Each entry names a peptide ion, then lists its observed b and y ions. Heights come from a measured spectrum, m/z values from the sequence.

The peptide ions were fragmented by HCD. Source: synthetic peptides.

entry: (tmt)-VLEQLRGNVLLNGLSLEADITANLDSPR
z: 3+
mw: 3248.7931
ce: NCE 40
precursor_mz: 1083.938
mz: [175.119,272.172,329.239,359.204,442.323,474.231,570.340,571.365,587.315,619.875,676.417,699.424,701.358,732.959,772.395,789.980,812.508,818.491,873.442,875.033,918.549,986.527,1039.612,1101.553,1132.644,1172.591,1238.742,1301.633,1351.826,1414.717,1461.288]
rel: [52.0,21.0,31.0,100.0,14.0,11.0,14.0,12.0,8.0,17.0,39.0,22.0,10.0,13.0,19.0,47.0,16.0,42.0,27.0,38.0,34.0,49.0,18.0,12.0,20.0,33.0,10.0,26.0,16.0,10.0,12.0]
annotation: ["y1","y2","b1","y3","b2","y4","b8 2+","b3","y5","b9 2+","b10 2+","b4","y6","b11 2+","y7","b12 2+","b5","b13 2+","y8","b14 2+","b15 2+","y9","b17 2+","y10","b19 2+","y11","b9","y12","b10","y13","y27 2+"]

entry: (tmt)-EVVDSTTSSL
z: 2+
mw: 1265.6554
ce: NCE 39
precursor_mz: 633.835
mz: [132.102,219.134,306.166,359.213,458.281,557.350,672.377,759.409,860.456,961.504]
rel: [18.0,31.0,3.0,27.0,57.0,51.0,100.0,42.0,17.0,4.0]
annotation: ["y1","y2","y3","b1","b2","b3","b4","b5","b6","b7"]

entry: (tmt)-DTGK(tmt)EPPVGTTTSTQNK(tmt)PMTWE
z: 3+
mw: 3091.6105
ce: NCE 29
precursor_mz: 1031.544
mz: [334.140,345.197,430.766,435.187,495.287,543.813,592.340,641.874,663.281,670.385,720.909,771.432,821.956,860.524,865.472,980.025,989.567,1020.539,1037.047,1052.533,1134.582,1215.676,1282.741,1450.720]
rel: [13.0,43.0,12.0,8.0,100.0,31.0,9.0,45.0,32.0,20.0,28.0,23.0,18.0,7.0,11.0,9.0,44.0,34.0,10.0,9.0,12.0,21.0,11.0,11.0]
annotation: ["y2","b1","b4 2+","y3","b5 2+","b6 2+","b7 2+","b8 2+","y5","b9 2+","b10 2+","b11 2+","b12 2+","b4","b13 2+","b15 2+","b5","y6","b16 2+","y17 2+","y7","b17 2+","b8","y10"]

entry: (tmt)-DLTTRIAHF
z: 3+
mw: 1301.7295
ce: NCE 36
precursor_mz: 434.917
mz: [166.086,303.145,322.187,345.197,374.182,408.742,458.281,465.285,500.803,559.329,569.333,660.377,816.478,845.463,929.562,958.547,1000.599]
rel: [25.0,11.0,2.0,29.0,2.0,100.0,18.0,36.0,58.0,15.0,13.0,8.0,4.0,6.0,2.0,1.0,4.0]
annotation: ["y1","y2","y5 2+","b1","y3","b5 2+","b2","b6 2+","b7 2+","b3","b8 2+","b4","b5","y7","b6","y8","b7"]